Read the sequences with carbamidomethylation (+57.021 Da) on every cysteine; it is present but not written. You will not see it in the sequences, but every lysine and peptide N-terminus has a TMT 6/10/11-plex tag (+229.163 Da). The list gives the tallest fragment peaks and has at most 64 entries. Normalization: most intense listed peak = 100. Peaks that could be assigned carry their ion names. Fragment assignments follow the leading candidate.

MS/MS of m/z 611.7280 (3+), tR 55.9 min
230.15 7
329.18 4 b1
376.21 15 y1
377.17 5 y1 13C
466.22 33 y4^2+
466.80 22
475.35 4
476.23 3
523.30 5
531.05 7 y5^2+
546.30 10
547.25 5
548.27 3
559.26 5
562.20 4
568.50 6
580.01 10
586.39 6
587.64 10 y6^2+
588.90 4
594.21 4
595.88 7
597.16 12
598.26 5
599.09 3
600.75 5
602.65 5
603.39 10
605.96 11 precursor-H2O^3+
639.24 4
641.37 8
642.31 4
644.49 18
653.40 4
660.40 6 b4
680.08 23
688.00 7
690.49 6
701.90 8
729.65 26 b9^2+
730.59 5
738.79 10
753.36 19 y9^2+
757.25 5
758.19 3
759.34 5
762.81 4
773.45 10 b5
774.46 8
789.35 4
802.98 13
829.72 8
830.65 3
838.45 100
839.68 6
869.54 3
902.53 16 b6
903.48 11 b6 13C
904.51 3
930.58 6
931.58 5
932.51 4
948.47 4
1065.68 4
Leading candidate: VMSLLEPTKK
Estimated confidence: 0.98
Molecular formula: C75[13C]12H152N15[15N]3O21S | Calculated monoisotopic mass: 1832.1414 Da | Matched intensity: 29% | Cleavages seen: 5 of 9 | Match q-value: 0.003 | Taxon: Escherichia coli | Measured neutral mass: 1832.162 Da | Order taken from the database: M2-L4, P7-K9

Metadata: Sample: Escherichia coli. The study tests how a high-abundance recombinant protein (BSA) interferes with quantification of E. coli host cell proteins in TMT-multiplexed carrier-proteome experiments. It compares MS2 and MS3 (SPS with real-time search) acquisition methods and introduces an interference detection channel to flag co-isolation and co-fragmentation. Proteolysis was carried out with trypsin. Fragment spectra were generated by CID and measured on Orbitrap Fusion. Expect fragment mass errors of up to 0.5 m/z.